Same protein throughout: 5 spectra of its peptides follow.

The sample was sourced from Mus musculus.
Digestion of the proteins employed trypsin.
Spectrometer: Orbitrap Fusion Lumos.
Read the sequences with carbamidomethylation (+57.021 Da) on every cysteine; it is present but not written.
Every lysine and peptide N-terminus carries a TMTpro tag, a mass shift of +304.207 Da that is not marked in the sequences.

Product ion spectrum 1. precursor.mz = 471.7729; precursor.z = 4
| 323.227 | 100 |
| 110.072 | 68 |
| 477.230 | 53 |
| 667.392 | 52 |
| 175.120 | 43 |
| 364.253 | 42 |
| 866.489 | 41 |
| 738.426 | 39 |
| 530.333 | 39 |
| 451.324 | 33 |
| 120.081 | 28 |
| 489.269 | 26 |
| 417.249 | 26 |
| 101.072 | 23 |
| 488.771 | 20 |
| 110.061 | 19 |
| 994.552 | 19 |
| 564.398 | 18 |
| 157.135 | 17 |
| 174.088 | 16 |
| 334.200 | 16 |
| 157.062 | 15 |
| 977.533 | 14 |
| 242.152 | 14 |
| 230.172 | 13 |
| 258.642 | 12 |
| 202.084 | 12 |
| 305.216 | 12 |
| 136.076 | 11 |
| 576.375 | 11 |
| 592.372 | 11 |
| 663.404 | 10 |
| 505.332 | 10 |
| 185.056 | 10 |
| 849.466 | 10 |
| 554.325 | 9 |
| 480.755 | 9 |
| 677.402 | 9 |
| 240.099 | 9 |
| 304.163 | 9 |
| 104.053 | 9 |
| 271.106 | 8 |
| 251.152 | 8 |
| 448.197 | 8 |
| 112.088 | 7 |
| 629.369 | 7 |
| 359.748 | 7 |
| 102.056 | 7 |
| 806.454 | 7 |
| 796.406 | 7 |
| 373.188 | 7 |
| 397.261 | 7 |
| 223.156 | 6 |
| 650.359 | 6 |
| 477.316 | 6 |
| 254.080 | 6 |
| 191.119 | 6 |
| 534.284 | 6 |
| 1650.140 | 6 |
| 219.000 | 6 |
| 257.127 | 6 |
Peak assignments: 101.072 (imm. Q), 102.056 (imm. E), 110.072 (imm. H), 112.088 (imm. R-NH3), 175.120 (y1), 223.156 (internal HL-CO), 242.152 (internal LQ), 251.152 (internal HL), 257.127 (internal QQ), 304.163 (y2), 305.216 (tag ion), 334.200 (y5^2), 417.249 (y3), 488.771 (y8-H2O^2), 530.333 (y4), 554.325 (y9^2), 650.359 (y5-NH3), 667.392 (y5), 738.426 (y6), 849.466 (y7-NH3), 866.489 (y7), 977.533 (y8-NH3), 994.552 (y8)
Putative peptide: NSSLALQQAHLLER
How sure: 0.99

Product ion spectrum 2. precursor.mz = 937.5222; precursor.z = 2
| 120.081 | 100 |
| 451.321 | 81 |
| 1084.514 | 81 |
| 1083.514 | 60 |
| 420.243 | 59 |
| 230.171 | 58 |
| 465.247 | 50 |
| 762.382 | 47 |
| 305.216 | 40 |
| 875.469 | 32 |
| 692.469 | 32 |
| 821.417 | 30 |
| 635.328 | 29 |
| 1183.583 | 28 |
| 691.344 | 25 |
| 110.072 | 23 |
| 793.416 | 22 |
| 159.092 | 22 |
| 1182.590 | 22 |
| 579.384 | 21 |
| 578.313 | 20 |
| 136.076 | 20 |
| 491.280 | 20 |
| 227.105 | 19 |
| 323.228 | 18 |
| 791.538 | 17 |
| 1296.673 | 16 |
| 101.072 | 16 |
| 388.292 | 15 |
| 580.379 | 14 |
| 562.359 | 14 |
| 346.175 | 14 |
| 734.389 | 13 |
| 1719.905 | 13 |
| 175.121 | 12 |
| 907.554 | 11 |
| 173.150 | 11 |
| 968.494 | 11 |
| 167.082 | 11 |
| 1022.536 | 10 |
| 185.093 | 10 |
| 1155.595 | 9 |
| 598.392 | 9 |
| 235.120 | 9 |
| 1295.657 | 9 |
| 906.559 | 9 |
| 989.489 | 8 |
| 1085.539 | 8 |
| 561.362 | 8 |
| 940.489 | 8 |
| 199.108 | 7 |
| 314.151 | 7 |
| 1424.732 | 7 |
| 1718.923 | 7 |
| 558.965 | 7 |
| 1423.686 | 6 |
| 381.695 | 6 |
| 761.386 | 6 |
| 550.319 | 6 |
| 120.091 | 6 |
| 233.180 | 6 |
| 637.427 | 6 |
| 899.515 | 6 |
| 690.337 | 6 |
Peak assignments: 101.072 (imm. Q), 120.081 (imm. F), 159.092 (imm. W), 305.216 (tag ion), 420.243 (b1), 451.321 (y1), 491.280 (b2), 550.319 (a3), 562.359 (y2-NH3), 578.313 (b3), 579.384 (y2), 635.328 (b4), 692.469 (y3), 791.538 (y4), 793.416 (a5), 821.417 (b5), 906.559 (y5), 940.489 (a6), 968.494 (b6), 1083.514 (b7), 1084.514 (b7 iso1), 1182.590 (b8), 1295.657 (b9)
Putative peptide: DASGWFDVLQK
How sure: 0.99

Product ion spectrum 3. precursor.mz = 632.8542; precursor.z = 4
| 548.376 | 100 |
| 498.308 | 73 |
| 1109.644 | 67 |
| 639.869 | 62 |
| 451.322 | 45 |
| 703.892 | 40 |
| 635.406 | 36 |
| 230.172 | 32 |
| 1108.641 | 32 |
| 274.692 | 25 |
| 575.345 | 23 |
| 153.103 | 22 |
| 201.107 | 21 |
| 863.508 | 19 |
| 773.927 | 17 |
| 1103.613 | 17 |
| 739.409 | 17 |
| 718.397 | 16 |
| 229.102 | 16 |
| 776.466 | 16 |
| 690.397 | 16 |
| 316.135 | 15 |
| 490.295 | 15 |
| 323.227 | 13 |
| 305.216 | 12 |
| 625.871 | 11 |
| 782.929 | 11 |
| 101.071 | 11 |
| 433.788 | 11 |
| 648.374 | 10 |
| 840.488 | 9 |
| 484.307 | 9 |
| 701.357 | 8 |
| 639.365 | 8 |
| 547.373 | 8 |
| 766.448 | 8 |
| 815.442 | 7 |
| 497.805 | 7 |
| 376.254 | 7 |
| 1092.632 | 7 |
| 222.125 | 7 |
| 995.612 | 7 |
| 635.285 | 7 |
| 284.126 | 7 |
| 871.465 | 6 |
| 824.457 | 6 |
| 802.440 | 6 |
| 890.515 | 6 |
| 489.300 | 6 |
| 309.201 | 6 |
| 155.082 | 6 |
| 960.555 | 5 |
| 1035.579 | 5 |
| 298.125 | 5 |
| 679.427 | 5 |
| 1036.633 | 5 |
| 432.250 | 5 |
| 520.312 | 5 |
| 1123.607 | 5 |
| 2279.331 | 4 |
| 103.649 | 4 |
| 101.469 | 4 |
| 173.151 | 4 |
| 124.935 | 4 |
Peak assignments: 101.071 (imm. Q), 155.082 (internal PG), 201.107 (internal PM-CO), 229.102 (internal PM), 274.692 (y2^2), 284.126 (internal EPG), 298.125 (internal PMS-H2O), 305.216 (tag ion), 309.201 (y3-H2O^2), 316.135 (internal PMS), 432.250 (y5^2), 433.788 (b2^2), 451.322 (y1), 489.300 (b3-H2O^2), 498.308 (b3^2), 548.376 (y2), 575.345 (b5^2), 635.406 (y3), 639.869 (b6^2), 703.892 (b7^2), 739.409 (b8^2), 766.448 (y4), 773.927 (b9-H2O^2), 782.929 (b9^2), 824.457 (b10-H2O^2), 863.508 (y5), 995.612 (b3)
Putative peptide: EKEPGEQASTPMSPK
How sure: 0.99

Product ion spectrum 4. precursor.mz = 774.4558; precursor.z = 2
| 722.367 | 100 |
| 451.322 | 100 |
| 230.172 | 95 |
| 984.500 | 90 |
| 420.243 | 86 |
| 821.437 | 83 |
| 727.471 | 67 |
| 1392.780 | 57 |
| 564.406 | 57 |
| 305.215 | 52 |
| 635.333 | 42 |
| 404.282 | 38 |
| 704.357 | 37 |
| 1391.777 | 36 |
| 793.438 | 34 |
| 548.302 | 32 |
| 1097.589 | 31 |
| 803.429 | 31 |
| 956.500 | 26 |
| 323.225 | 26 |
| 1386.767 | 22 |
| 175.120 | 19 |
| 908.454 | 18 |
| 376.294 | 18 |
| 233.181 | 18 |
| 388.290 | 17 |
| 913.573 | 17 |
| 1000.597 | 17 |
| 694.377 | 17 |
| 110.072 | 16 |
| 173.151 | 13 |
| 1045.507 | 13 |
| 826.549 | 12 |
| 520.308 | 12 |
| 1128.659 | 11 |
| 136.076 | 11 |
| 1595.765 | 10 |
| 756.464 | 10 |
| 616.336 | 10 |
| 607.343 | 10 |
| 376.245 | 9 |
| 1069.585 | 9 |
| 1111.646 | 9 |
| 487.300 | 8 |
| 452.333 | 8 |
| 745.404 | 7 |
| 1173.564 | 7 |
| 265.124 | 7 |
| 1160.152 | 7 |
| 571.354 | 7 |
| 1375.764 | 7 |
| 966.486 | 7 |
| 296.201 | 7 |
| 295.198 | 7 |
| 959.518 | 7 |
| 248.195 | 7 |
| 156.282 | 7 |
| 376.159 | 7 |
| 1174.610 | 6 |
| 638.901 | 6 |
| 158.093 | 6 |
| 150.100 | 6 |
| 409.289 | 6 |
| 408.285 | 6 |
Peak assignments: 136.076 (imm. Y), 305.215 (tag ion), 420.243 (b1), 451.322 (y1), 520.308 (a2), 548.302 (b2), 564.406 (y2), 607.343 (a3), 635.333 (b3), 694.377 (a4), 704.357 (b4-H2O), 722.367 (b4), 727.471 (y3), 793.438 (a5), 803.429 (b5-H2O), 821.437 (b5), 913.573 (y5), 956.500 (a6), 966.486 (b6-H2O), 984.500 (b6), 1000.597 (y6), 1069.585 (a7), 1097.589 (b7), 1111.646 (y7-NH3), 1128.659 (y7)
Putative peptide: DQSSVYLK
How sure: 0.99

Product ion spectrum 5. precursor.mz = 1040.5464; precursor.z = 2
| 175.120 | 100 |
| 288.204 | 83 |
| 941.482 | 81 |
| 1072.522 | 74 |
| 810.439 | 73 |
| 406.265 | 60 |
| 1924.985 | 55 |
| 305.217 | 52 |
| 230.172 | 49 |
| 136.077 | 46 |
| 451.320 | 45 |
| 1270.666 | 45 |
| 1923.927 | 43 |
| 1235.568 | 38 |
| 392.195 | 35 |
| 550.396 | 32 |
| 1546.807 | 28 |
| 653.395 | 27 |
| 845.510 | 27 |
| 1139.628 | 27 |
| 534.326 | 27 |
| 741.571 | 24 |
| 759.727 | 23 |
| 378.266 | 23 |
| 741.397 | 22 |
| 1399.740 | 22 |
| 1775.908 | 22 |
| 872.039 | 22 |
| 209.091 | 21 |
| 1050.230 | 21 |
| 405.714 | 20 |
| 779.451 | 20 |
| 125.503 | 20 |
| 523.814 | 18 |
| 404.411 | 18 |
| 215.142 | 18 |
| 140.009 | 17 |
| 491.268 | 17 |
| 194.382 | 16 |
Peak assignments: 136.077 (imm. Y), 175.120 (y1), 215.142 (internal LT), 288.204 (y2), 305.217 (tag ion), 378.266 (a1), 406.265 (b1), 534.326 (b2), 653.395 (a3), 810.439 (b4), 845.510 (y7), 941.482 (b5), 1072.522 (b6), 1139.628 (y9), 1235.568 (b7), 1270.666 (y10)
Putative peptide: TQFEMMYLTLTELR
How sure: 0.99

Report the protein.
Huntingtin (Htt, P42859).